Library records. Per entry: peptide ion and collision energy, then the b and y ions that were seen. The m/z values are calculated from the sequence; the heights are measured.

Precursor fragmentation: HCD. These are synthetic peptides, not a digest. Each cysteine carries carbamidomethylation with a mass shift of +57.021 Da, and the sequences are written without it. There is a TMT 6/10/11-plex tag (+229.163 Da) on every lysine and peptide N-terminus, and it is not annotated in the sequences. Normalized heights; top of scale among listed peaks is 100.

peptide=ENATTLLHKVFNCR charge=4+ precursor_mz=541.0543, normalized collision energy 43
175.1190 (25%) = y1, 225.0999 (2%) = y3^2, 335.1496 (13%) = y2,
359.2128 (35%) = b1, 397.2202 (13%) = y7^3, 434.9149 (2%) = y8^3,
449.1925 (12%) = y3, 473.2557 (98%) = b2, 526.7972 (63%) = y6^2,
544.2928 (64%) = b3, 555.3113 (1%) = b8^2, 595.3267 (100%) = y7^2,
596.2609 (17%) = y4, 645.3405 (39%) = b4, 651.8688 (47%) = y8^2,
695.3293 (32%) = y5, 708.4108 (12%) = y9^2, 746.3882 (48%) = b5,
758.9346 (9%) = y10^2, 809.4584 (2%) = y11^2, 859.4723 (17%) = b6,
972.5563 (5%) = b7, 1052.5873 (3%) = y6, 1189.6461 (1%) = y7

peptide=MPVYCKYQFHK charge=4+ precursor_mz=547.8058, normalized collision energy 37
257.1710 (54%) = y2^2, 330.7052 (13%) = y3^2, 361.2107 (78%) = b1,
376.2757 (100%) = y1, 394.7345 (1%) = y4^2, 458.2635 (8%) = b2,
476.2661 (3%) = y5^2, 490.2760 (3%) = y7^3, 513.3347 (85%) = y2,
544.6305 (5%) = y8^3, 557.3318 (72%) = b3, 604.9825 (2%) = b10^3,
610.0042 (14%) = y10^3, 619.3455 (78%) = b6^2, 654.8951 (9%) = y6^2,
660.4031 (42%) = y3, 700.8772 (32%) = b7^2, 720.3952 (19%) = b4,
734.9104 (13%) = y7^2, 764.9064 (34%) = b8^2, 788.4617 (8%) = y4,
816.4421 (14%) = y8^2, 838.4407 (9%) = b9^2, 880.4258 (3%) = b5,
914.5026 (2%) = y10^2, 951.5250 (4%) = y5

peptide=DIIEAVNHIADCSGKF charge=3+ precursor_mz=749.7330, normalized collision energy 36
345.1971 (7%) = b1, 458.2812 (10%) = b2, 523.3442 (4%) = y2,
561.3113 (57%) = b8^2, 571.3653 (12%) = b3, 580.3656 (12%) = y3,
617.8533 (11%) = b9^2, 632.3213 (7%) = y9^2, 653.3718 (7%) = b10^2,
667.3976 (17%) = y4, 689.3428 (2%) = y10^2, 700.4079 (28%) = b4,
710.8853 (10%) = b11^2, 771.4450 (47%) = b5, 827.4283 (28%) = y5,
834.4167 (1%) = b13^2, 870.5134 (41%) = b6, 942.4553 (33%) = y6,
984.5563 (89%) = b7, 1013.4924 (100%) = y7, 1121.6152 (3%) = b8,
1126.5764 (25%) = y8, 1263.6354 (3%) = y9, 1377.6782 (2%) = y10

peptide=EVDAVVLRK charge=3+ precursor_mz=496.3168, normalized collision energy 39
266.6920 (3%) = y2^2, 323.2341 (3%) = y3^2, 359.2128 (19%) = b1,
372.7683 (4%) = y4^2, 376.2757 (37%) = y1, 422.3025 (2%) = y5^2,
457.8211 (100%) = y6^2, 532.3768 (2%) = y2, 556.3373 (7%) = b8^2,
564.8687 (21%) = y8^2, 573.3082 (61%) = b3, 644.3453 (46%) = b4,
645.4609 (1%) = y3, 743.4137 (27%) = b5, 744.5293 (1%) = y4,
842.4821 (9%) = b6, 914.6348 (1%) = y6, 955.5662 (2%) = b7,
1029.6617 (2%) = y7

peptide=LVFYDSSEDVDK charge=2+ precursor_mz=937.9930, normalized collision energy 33
343.2543 (72%) = b1, 376.2757 (100%) = y1, 442.3227 (64%) = b2,
491.3027 (17%) = y2, 589.3911 (29%) = b3, 590.3711 (32%) = y3,
705.3980 (9%) = y4, 752.4544 (10%) = b4, 834.4406 (4%) = y5,
867.4814 (31%) = b5, 921.4727 (6%) = y6, 954.5134 (4%) = b6,
1008.5047 (21%) = y7, 1041.5454 (2%) = b7, 1123.5316 (8%) = y8,
1170.5880 (3%) = b8, 1285.6150 (9%) = b9, 1286.5950 (12%) = y9,
1384.6833 (2%) = b10, 1433.6633 (9%) = y10, 1499.7103 (6%) = b11,
1532.7318 (3%) = y11

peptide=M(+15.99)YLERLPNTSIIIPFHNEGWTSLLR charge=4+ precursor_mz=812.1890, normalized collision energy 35
175.1190 (23%) = y1, 288.2030 (4%) = y2, 377.2056 (3%) = b1,
469.7520 (5%) = b5^2, 488.3191 (8%) = y4, 540.2689 (3%) = b2,
589.3668 (18%) = y5, 606.8096 (46%) = y10^2, 631.8419 (4%) = b8^2,
724.4010 (4%) = b16^3, 725.8817 (36%) = b10^2, 728.8702 (28%) = y12^2,
762.4153 (11%) = b17^3, 775.4461 (21%) = y6, 782.4238 (71%) = b11^2,
785.4122 (6%) = y13^2, 805.4295 (7%) = b18^3, 824.4366 (4%) = b19^3,
832.4676 (61%) = y7, 838.9658 (100%) = b12^2, 895.5078 (79%) = b13^2,
944.0342 (6%) = b14^2, 961.5101 (41%) = y8, 1017.5684 (19%) = b15^2,
1075.5531 (95%) = y9, 1098.0840 (4%) = y19^2, 1212.6119 (29%) = y10,
1359.6804 (14%) = y11, 1456.7332 (36%) = y12

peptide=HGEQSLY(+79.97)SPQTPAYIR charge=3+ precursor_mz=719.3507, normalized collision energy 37
175.1190 (28%) = y1, 277.1502 (14%) = b3^2, 288.2030 (8%) = y2,
310.1818 (8%) = y5^2, 341.1795 (49%) = b4^2, 367.2291 (26%) = b1,
384.6955 (73%) = b5^2, 424.2506 (8%) = b2, 441.2375 (8%) = b6^2,
451.2664 (8%) = y3, 473.2613 (12%) = y8^2, 522.3035 (10%) = y4,
553.2932 (44%) = b3, 562.7524 (20%) = b7^2, 606.2684 (3%) = b8^2,
619.3562 (100%) = y5, 681.3517 (44%) = b4, 720.4039 (55%) = y6,
768.3838 (51%) = b5, 848.4625 (25%) = y7, 881.4678 (27%) = b6,
945.5153 (80%) = y8, 1032.5472 (43%) = y9, 1124.4976 (12%) = b7,
1211.5295 (9%) = b8, 1275.5769 (16%) = y10, 1436.6409 (3%) = b10

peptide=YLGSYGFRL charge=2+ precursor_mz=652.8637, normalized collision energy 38
132.1019 (7%) = y1, 288.2030 (10%) = y2, 393.2336 (100%) = b1,
435.2714 (5%) = y3, 492.2929 (9%) = y4, 506.3176 (37%) = b2,
563.3391 (28%) = b3, 587.3163 (44%) = b8^2, 650.3711 (81%) = b4,
655.3562 (9%) = y5, 742.3882 (7%) = y6, 799.4097 (65%) = y7,
813.4344 (35%) = b5, 870.4559 (86%) = b6, 912.4938 (51%) = y8,
1017.5243 (23%) = b7

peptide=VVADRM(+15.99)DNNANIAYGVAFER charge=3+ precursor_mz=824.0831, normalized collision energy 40
175.1190 (100%) = y1, 226.1186 (6%) = y3^2, 304.1616 (10%) = y2,
329.2386 (52%) = b1, 385.7397 (12%) = b5^2, 428.3070 (35%) = b2,
451.2299 (11%) = y3, 499.3441 (27%) = b3, 516.7709 (3%) = b7^2,
522.2671 (18%) = y4, 614.3711 (63%) = b4, 621.3355 (9%) = y5,
630.8138 (4%) = b9^2, 666.3324 (2%) = b10^2, 678.3569 (39%) = y6,
723.3539 (16%) = b11^2, 770.4722 (3%) = b5, 779.8959 (6%) = b12^2,
815.4144 (9%) = b13^2, 841.4203 (40%) = y7, 896.9461 (20%) = b14^2,
912.4574 (61%) = y8, 1025.5415 (23%) = y9, 1139.5844 (26%) = y10,
1210.6215 (18%) = y11, 1324.6644 (8%) = y12, 1438.7074 (20%) = y13,
1553.7343 (6%) = y14

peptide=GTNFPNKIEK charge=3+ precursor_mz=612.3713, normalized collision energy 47
287.1917 (32%) = b1, 376.2757 (57%) = y1, 388.2393 (32%) = b2,
488.3338 (6%) = y4^2, 502.2823 (100%) = b3, 505.3183 (41%) = y2,
545.3552 (4%) = y5^2, 593.8817 (10%) = y6^2, 609.3558 (10%) = b7^2,
618.4024 (26%) = y3, 649.3507 (42%) = b4, 665.8978 (4%) = b8^2,
667.4158 (2%) = y7^2, 860.4464 (14%) = b6, 1186.7560 (5%) = y6

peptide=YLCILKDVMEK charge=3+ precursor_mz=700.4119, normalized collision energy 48
376.2757 (58%) = y1, 393.2336 (100%) = b1, 505.3183 (25%) = y2,
506.3176 (45%) = b2, 604.3597 (4%) = y6^2, 625.3907 (4%) = b6^2,
636.3588 (25%) = y3, 660.9017 (4%) = y7^2, 666.3483 (67%) = b3,
682.9042 (25%) = b7^2, 732.4385 (4%) = b8^2, 735.4272 (27%) = y4,
779.4323 (23%) = b4, 797.4590 (4%) = y9^2, 850.4542 (16%) = y5,
892.5164 (16%) = b5, 1207.7120 (6%) = y6